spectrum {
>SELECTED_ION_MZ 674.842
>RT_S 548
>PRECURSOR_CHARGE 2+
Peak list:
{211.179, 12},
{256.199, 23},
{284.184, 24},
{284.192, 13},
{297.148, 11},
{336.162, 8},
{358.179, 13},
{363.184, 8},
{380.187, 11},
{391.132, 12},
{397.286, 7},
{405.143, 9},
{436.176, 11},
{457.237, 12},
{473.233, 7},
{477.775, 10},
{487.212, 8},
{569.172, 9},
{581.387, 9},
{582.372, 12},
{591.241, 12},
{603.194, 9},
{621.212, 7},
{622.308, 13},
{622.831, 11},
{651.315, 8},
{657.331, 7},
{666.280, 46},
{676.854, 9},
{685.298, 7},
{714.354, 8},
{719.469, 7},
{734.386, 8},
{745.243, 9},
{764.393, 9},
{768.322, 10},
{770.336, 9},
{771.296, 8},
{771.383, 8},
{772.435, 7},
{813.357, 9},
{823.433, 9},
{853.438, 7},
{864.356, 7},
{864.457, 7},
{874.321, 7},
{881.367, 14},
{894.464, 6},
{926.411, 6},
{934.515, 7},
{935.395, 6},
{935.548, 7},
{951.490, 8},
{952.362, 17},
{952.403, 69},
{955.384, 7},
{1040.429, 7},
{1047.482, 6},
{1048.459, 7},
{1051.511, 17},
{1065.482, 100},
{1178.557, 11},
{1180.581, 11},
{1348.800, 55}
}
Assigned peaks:
a2 256.199
b2 284.192
y3 363.184
b3 397.286
int. TGMD 405.143
b5 582.372
y5-H2O 591.241
y6 666.280
y8-NH3 864.356
y8 881.367
y9-NH3 935.395
y9 952.403
y10-H2O 1047.482
y10-NH3 1048.459
y10 1065.482
y11 1178.557
Top candidate: (cam)-ILIANTGMDTDK (confidence 0.80)
Observed mass: 1347.669 Da

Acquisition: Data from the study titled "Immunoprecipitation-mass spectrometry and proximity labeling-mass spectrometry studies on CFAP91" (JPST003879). The specimen is from Mus musculus. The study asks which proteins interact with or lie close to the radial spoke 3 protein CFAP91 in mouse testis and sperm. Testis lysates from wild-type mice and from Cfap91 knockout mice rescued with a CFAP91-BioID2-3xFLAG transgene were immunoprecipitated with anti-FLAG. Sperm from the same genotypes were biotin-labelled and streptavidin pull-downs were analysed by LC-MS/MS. Protein cleavage by trypsin.